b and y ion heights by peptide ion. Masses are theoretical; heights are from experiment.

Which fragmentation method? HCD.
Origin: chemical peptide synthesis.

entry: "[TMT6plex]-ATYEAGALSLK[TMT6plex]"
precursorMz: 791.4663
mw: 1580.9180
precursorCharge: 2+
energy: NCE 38
x: [376.276, 694.361, 301.207, 402.255, 576.392, 893.457, 822.419, 817.534, 888.572, 489.360, 765.398, 1006.541, 565.318, 689.476, 1093.573, 1017.614, 760.513, 1281.725, 1180.677, 1206.657]
h: [999, 919, 789, 729, 709, 689, 549, 509, 480, 440, 410, 400, 380, 380, 260, 230, 200, 170, 150, 50]
label: ["y1+", "b4+", "b1+", "b2+", "y3+", "b7+", "b6+", "y6+", "y7+", "y2+", "b5+", "b8+", "b3+", "y4+", "b9+", "y8+", "y5+", "y10+", "y9+", "b10+"]

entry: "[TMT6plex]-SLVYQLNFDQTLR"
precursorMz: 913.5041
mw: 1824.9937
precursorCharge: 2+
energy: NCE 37
x: [517.309, 529.355, 430.286, 317.202, 820.477, 175.119, 692.418, 1297.654, 933.561, 1006.532, 1396.722, 893.448, 1134.590, 1047.604, 1309.699, 288.203, 389.251, 1509.806, 779.405, 632.336, 1194.672, 1651.889, 1437.758]
h: [999, 879, 859, 679, 470, 430, 370, 320, 180, 170, 150, 140, 140, 130, 110, 100, 80, 80, 70, 60, 40, 40, 20]
label: ["y4+", "b3+", "b2+", "b1+", "b5+", "y1+", "b4+", "y10+", "b6+", "y8+", "y11+", "y7+", "y9+", "b7+", "b9+", "y2+", "y3+", "y12+", "y6+", "y5+", "b8+", "b12+", "b10+"]

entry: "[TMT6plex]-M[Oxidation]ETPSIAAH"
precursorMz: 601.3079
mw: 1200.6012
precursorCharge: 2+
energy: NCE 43
x: [156.077, 227.114, 607.296, 791.381, 506.248, 298.151, 377.206, 595.320, 904.465, 975.502]
h: [999, 190, 140, 140, 70, 50, 30, 30, 20, 20]
label: ["y1+", "y2+", "b3+", "b5+", "b2+", "y3+", "b1+", "y6+", "b6+", "b7+"]

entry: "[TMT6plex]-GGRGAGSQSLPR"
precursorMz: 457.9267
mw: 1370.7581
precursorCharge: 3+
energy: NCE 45
x: [175.119, 272.172, 450.746, 472.288, 386.717, 744.400, 872.458, 344.213, 494.262, 343.201, 600.346, 250.661, 385.256, 815.437, 287.192, 687.378, 279.172]
h: [999, 599, 460, 400, 260, 220, 210, 200, 170, 130, 130, 120, 110, 110, 100, 100, 60]
label: ["y1+", "y2+", "b8++", "y4+", "b7++", "y7+", "y9+", "b2+", "b9++", "b6++", "y5+", "b3++", "y3+", "y8+", "b1+", "y6+", "b4++"]

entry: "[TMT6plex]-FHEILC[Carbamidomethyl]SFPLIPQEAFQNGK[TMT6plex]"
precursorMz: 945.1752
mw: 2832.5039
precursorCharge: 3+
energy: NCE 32
x: [1247.658, 624.333, 1263.639, 632.323, 558.789, 547.340, 680.850, 822.467, 675.399, 869.508, 515.273, 893.504, 737.392, 433.297, 435.258, 756.424, 1022.547, 1586.860, 643.340, 1473.776, 378.716, 1029.539, 1116.571, 376.276, 1360.742, 1570.879, 322.174, 514.298, 1150.605, 785.943, 1229.625, 793.934, 377.239, 575.806]
h: [999, 480, 230, 220, 210, 200, 190, 190, 180, 180, 170, 170, 150, 140, 140, 140, 130, 120, 110, 110, 100, 90, 90, 50, 50, 50, 40, 40, 40, 30, 30, 20, 10, 10]
label: ["y9+", "y9++", "b8+", "b8++", "b7++", "y3+", "b9++", "y5+", "y4+", "b5+", "b6++", "y6+", "b10++", "y2+", "b5++", "b4+", "y7+", "b11+", "b3+", "b10+", "b4++", "b6+", "b7+", "y1+", "y10+", "y12+", "b3++", "b2+", "y8+", "y12++", "b19++", "b11++", "b1+", "y8++"]

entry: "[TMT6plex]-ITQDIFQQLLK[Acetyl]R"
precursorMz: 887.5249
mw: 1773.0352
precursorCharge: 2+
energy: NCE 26
x: [687.387, 343.254, 1087.662, 175.119, 1431.795, 800.472, 444.302, 974.578, 1203.657, 1202.689, 947.540, 572.361, 1316.741, 827.510, 345.224, 1429.825, 1075.599, 458.309, 1330.748, 571.393, 699.451]
h: [999, 929, 639, 500, 420, 330, 320, 240, 240, 200, 190, 180, 160, 150, 140, 110, 100, 90, 80, 70, 70]
label: ["b4+", "b1+", "y8+", "y1+", "y11+", "b5+", "b2+", "y7+", "b8+", "y9+", "b6+", "b3+", "b9+", "y6+", "y2+", "b10+", "b7+", "y3+", "y10+", "y4+", "y5+"]

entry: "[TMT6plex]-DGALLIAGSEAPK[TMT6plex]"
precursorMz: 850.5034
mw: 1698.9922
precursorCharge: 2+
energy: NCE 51
x: [473.256, 586.340, 402.219, 345.197, 699.424, 473.328, 376.276, 812.508, 544.366, 883.545]
h: [999, 559, 529, 340, 210, 200, 130, 40, 20, 10]
label: ["b3+", "b4+", "b2+", "b1+", "b5+", "y2+", "y1+", "b6+", "y3+", "b7+"]

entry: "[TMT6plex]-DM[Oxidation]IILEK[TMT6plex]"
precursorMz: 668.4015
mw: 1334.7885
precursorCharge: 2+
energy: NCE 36
x: [618.402, 376.276, 345.197, 731.486, 505.318, 605.317, 844.570, 492.233, 718.401, 831.485, 960.527, 991.606]
h: [999, 909, 889, 789, 579, 280, 280, 260, 260, 140, 130, 70]
label: ["y3+", "y1+", "b1+", "y4+", "y2+", "b3+", "y5+", "b2+", "b4+", "b5+", "b6+", "y6+"]